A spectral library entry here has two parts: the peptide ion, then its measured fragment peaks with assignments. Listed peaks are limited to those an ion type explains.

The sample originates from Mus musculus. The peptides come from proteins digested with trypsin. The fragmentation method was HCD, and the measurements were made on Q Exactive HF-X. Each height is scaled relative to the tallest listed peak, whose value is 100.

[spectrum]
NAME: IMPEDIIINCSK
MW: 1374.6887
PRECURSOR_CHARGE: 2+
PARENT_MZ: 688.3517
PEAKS
129.102/77 y1-H2O+
147.113/38 y1+
217.137/100 a2+
245.132/17 b2+
342.130/45 internal PED
451.197/26 y4+
455.212/29 internal PEDI
564.281/30 y5+
566.289/80 y10++
677.366/29 y6+
790.444/15 y7+
905.477/45 y8+
1034.516/30 y9+
1131.570/44 y10+
1229.591/4 b11+
Probability: 99%